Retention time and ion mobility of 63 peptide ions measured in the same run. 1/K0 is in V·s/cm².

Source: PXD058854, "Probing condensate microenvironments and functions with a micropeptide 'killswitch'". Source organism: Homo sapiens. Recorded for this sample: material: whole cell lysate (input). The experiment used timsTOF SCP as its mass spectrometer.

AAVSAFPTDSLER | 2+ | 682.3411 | 35.2 min | 0.971
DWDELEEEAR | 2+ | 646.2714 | 32.3 min | 0.914
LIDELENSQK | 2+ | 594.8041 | 23.2 min | 0.905
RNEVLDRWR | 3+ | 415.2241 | 20.2 min | 0.721
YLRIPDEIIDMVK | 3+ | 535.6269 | 51.5 min | 0.813
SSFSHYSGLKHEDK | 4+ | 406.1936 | 12.8 min | 0.710
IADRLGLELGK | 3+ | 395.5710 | 31.1 min | 0.746
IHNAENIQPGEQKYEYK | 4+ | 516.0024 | 17.0 min | 0.809
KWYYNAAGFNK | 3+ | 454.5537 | 27.1 min | 0.739
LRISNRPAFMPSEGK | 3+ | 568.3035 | 27.1 min | 0.827
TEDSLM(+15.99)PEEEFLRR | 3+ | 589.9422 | 38.4 min | 0.842
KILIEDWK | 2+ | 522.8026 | 30.8 min | 0.854
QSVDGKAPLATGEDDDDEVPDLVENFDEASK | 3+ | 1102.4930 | 44.7 min | 1.057
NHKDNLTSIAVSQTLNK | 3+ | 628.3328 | 47.2 min | 0.841
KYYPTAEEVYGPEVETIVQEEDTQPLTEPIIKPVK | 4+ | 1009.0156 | 50.2 min | 1.093
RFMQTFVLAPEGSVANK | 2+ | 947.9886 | 39.2 min | 1.152
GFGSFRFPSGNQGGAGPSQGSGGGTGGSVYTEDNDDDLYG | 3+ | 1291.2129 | 43.0 min | 1.165
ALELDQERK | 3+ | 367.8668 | 15.5 min | 0.680
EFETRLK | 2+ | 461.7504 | 16.2 min | 0.805
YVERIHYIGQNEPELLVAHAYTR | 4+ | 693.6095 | 37.1 min | 0.947
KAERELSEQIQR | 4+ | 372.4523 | 13.5 min | 0.717
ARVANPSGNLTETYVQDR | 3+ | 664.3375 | 24.6 min | 0.870
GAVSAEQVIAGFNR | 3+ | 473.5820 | 39.5 min | 0.748
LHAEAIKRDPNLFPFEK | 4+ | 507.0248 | 33.3 min | 0.869
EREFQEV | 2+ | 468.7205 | 18.6 min | 0.776
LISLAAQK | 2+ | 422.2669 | 24.2 min | 0.772
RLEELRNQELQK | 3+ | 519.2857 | 16.4 min | 0.800
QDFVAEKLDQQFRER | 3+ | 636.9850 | 36.5 min | 0.904
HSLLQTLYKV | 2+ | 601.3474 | 39.1 min | 0.913
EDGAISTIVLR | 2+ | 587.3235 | 36.2 min | 0.890
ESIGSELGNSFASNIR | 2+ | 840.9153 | 39.9 min | 1.068
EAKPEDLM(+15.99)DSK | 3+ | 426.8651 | 11.8 min | 0.735
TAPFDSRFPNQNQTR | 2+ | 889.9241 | 24.3 min | 1.095
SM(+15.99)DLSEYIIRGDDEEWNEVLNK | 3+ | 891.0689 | 47.5 min | 0.972
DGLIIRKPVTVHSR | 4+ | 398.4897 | 20.4 min | 0.737
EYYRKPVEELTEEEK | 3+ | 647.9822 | 22.7 min | 0.870
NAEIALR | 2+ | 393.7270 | 19.7 min | 0.715
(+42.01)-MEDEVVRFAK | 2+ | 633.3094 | 38.4 min | 0.950
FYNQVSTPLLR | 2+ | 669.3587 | 37.1 min | 0.942
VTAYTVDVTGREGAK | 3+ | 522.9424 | 21.7 min | 0.807
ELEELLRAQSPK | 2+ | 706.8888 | 41.4 min | 0.992
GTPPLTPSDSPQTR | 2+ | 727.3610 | 20.0 min | 1.004
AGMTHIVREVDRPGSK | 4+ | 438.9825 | 16.6 min | 0.744
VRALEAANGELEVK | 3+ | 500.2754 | 26.0 min | 0.822
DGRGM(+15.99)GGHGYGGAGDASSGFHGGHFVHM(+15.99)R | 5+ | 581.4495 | 15.8 min | 0.872
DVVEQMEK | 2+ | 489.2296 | 19.0 min | 0.821
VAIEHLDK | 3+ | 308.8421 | 16.2 min | 0.667
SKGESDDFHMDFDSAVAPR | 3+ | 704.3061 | 33.2 min | 0.929
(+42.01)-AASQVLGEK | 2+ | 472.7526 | 26.1 min | 0.805
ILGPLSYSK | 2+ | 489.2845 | 30.9 min | 0.827
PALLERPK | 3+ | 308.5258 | 17.2 min | 0.659
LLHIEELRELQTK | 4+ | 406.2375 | 35.0 min | 0.725
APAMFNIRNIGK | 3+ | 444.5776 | 34.5 min | 0.754
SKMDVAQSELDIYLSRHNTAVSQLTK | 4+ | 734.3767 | 39.7 min | 0.934
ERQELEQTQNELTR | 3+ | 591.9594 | 18.6 min | 0.817
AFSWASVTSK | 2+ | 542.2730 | 34.4 min | 0.851
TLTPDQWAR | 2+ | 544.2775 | 27.4 min | 0.852
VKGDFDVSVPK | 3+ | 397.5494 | 25.6 min | 0.753
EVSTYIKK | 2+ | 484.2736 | 13.7 min | 0.815
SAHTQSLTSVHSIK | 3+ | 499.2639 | 15.4 min | 0.819
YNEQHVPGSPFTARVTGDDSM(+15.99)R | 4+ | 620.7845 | 29.0 min | 0.899
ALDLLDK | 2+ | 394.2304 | 30.9 min | 0.742
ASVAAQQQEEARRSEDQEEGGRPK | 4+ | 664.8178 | 12.0 min | 0.860